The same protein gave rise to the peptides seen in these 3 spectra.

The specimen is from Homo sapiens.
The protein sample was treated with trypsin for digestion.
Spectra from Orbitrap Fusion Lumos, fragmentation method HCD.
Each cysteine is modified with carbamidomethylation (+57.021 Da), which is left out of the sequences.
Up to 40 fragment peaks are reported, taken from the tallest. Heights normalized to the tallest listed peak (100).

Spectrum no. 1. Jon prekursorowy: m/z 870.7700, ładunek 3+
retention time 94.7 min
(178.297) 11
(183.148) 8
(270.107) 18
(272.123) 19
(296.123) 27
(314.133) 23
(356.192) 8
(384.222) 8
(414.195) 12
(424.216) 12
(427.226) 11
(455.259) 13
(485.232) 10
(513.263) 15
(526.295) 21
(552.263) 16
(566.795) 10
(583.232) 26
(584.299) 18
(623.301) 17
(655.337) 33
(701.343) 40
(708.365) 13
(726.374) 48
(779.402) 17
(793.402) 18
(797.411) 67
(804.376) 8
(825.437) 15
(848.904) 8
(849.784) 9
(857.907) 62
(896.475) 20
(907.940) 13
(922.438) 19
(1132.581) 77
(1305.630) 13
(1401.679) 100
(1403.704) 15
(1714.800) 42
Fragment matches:
552.263,y4
623.301,y5 +A
793.402,y7 +AV
922.438,y8 +E
1132.581,y10 +PL
566.795,y10++
1401.679,y13 +PGD
701.343,y13++
1714.800,y16 +PSE
857.907,y16++
272.123,b3 +EAA
513.263,b6 +VAA
584.299,b7 +A
655.337,b8 +A
726.374,b9 +A
797.411,b10 +A
896.475,b11 +V
848.904,y16-H2O++
424.216,b5-H2O
708.365,b9-H2O
779.402,b10-H2O
270.107,int. PGD
296.123,int. PSE-H2O
314.133,int. PSE
583.232,int. PSEPGD
Peptide: EAAVAAAAAAVPSEPGDPLEAVAFEEK, high

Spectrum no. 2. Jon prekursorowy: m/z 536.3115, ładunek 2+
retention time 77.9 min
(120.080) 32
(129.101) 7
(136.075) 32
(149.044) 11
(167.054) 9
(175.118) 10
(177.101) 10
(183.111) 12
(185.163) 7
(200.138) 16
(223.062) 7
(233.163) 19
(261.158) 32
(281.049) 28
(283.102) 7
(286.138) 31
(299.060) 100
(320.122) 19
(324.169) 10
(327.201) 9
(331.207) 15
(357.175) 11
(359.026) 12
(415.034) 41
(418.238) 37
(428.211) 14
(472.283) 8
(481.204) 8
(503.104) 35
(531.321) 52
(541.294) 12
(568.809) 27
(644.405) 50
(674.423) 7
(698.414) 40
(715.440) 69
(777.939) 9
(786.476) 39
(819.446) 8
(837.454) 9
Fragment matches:
175.118,y1 +R
331.207,y3 +GV
418.238,y4 +S
531.321,y5 +L
644.405,y6 +L
715.440,y7 +A
786.476,y8 +A
286.138,b3 +GDL
357.175,b4 +A
428.211,b5 +A
541.294,b6 +L
698.414,y7-NH3
Peptide: GDLAALLSGVR, high

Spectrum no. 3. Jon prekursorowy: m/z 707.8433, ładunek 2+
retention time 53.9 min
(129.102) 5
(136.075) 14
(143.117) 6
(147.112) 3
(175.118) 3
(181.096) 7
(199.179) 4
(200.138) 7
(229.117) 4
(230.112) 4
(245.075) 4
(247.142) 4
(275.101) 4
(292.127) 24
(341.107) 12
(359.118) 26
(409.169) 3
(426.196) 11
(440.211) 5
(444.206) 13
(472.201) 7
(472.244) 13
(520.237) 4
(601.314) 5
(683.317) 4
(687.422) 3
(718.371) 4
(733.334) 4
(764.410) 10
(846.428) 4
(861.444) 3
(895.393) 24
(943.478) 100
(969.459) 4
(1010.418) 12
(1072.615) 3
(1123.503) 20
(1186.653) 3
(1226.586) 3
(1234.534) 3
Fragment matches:
175.118,y1 +R
718.371,y6
846.428,y7 +Q
943.478,y8 +P
472.244,y8++
245.075,b2 +ED
359.118,b3 +N
472.201,b4 +I
341.107,b3-H2O
444.206,a4
440.211,int. DNIP
Peptide: EDNIPQLEDVSR, high
Likely interfering peptide: YQIDPDACFSAK (2+), giving y1 147.112, b2 292.127, b4 520.237, y6 683.317, y8 895.393, y9 1010.418, y10 1123.503

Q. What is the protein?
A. Tyrosine 3-monooxygenase (TH, P07101).

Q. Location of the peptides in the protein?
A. EAAVAAAAAAVPSEPGDPLEAVAFEEK (81-107), GDLAALLSGVR (170-180), EDNIPQLEDVSR (297-308).

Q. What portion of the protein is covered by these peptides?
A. 50 of 528 residues; coverage 9%.